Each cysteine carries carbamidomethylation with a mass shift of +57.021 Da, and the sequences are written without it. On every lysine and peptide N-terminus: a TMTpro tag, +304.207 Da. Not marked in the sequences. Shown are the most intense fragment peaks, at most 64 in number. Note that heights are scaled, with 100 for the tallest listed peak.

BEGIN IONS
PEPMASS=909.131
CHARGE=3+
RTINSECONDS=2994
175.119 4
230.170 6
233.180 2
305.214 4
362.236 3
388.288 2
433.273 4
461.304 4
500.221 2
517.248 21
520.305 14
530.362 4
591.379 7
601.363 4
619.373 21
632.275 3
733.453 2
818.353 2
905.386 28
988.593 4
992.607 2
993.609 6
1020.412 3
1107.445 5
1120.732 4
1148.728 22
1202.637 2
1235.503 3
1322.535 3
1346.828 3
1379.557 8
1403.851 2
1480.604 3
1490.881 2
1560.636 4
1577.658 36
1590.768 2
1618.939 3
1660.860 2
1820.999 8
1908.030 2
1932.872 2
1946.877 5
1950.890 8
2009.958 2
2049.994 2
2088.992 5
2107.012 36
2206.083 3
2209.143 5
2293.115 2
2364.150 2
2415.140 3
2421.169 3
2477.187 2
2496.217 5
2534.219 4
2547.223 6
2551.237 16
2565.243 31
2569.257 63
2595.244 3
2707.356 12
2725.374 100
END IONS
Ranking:
#1 GASVPKPTGSQSDSWDNNNR (0.99)
Mods: only the fixed ones | Formula: C102[13C]14H183N31[15N]4O40 | Theoretical neutral mass: 2724.3713 Da | Explained intensity: 66% | Neutral mass: 2724.371 Da | Stretches of unproven order: none
Peak assignments: 175.119 y1, 517.248 y4, 632.275 y5, 818.353 y6, 905.386 y7, 1020.412 y8, 1107.445 y9, 1235.503 y10, 1322.535 y11, 1379.557 y12, 1480.604 y13, 1577.658 y14, 2009.958 y15, 2107.012 y16, 2206.083 y17, 2293.115 y18, 2364.150 y19, 362.236 b1, 433.273 b2, 520.305 b3, 619.373 b4, 1148.728 b6, 1346.828 b8, 1403.851 b9, 1490.881 b10, 1618.939 b11, 1820.999 b13, 1908.030 b14, 2209.143 b16, 500.221 y4-NH3, 1560.636 y14-NH3, 2088.992 y16-H2O, 601.363 b4-H2O, 2534.219 b19-NH3, 591.379 a4, 1120.732 a6, 2725.374 p, 530.362 internal PK, 305.214 whole tag

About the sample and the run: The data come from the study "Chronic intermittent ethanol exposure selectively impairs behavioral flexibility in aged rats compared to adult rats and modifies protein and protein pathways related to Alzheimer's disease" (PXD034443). The sample material stems from Rattus norvegicus. Digestion of the proteins employed trypsin. Analysis was carried out on Q Exactive HF.